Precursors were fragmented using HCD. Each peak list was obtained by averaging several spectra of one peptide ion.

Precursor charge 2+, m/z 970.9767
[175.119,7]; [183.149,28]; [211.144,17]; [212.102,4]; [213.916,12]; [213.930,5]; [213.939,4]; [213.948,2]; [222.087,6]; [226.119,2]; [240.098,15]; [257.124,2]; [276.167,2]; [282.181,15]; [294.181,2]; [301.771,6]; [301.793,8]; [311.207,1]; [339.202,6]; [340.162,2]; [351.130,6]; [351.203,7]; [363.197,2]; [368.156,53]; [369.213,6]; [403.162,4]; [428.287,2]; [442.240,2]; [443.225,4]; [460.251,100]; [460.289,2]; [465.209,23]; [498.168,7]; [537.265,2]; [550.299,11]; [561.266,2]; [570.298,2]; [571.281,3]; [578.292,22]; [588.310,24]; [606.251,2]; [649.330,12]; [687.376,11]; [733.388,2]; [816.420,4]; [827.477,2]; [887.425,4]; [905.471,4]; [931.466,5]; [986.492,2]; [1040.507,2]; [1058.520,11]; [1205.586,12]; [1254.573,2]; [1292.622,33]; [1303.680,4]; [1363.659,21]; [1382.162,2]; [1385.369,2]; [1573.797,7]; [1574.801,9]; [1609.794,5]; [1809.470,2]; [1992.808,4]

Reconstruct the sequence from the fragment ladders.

The 2+ precursor at m/z 970.9767 corresponds to a neutral mass of 1939.939 Da.

y series read C-terminus first; origin at water plus a proton (19.018):
y1 175.119: +156.101 = R
y2 276.167: +101.048 = T
y3 363.197: +87.030 = S
y4 460.251: +97.054 = P
y5 588.310: +128.059 = Q
y6 687.376: +99.066 = V
y7 816.420: +129.044 = E
y9 1058.520: +242.100 = a gap that could be N + Q
y10 1205.586: +147.066 = F
y11 1292.622: +87.036 = S
y12 1363.659: +71.037 = A
y14 1573.797: +210.138 = a gap that could be L/I + P
What is left from the last y ion to MH+: 367.15 = an unread stretch

b ladder, read from the N-terminal end, beginning with a proton (1.007):
b ion 240.098: +239.091 = an unread stretch
b ion 368.156: +128.058 = Q
b ion 465.209: +97.053 = P
b ion 578.292: +113.083 = L/I
b ion 649.330: +71.038 = A
b ion 1254.573: +605.243 = an unread stretch

Together the steps give (239.091 Da)QPLASF(242.100 Da)EVQPSTR, with each open stretch written as its mass. L stands for leucine or isoleucine, which have the same mass.

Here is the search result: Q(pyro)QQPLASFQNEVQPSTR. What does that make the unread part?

239.091 = Q(pyro)Q (calculated 239.091)
242.100 = QN (calculated 242.102)
The peptide's calculated mass is 1939.939 Da.

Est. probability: 0.99
Fragment annotation:
y_4+ 460.251
b_3+ 368.156
y_11+ 1292.622
int. PL-CO 183.149
y_5+ 588.310
b_4+ 465.209
b_5+ 578.292
y_12+ 1363.659
int. PL 211.144
b_2+ 240.098
int. PLA 282.181
b_6+ 649.330
y_10+ 1205.586
y_6+ 687.376
y_9+ 1058.520
a_5+ 550.299
y_14+ 13C 1574.801
y_1+ 175.119
y_14+ 1573.797
int. PLAS 369.213
int. QPL 339.202
b_2-H2O+ 222.087
b_3-NH3+ 351.130
y_7+ 816.420
a_2+ 212.102
y_4-NH3+ 443.225
y_5-NH3+ 571.281
int. QQ 257.124
y_3+ 363.197
y_2+ 276.167
b_11+ 1254.573
y_9-H2O+ 1040.507
y_4-H2O+ 442.240
b_5-NH3+ 561.266
a_3+ 340.162
int. QP 226.119
y_5-H2O+ 570.298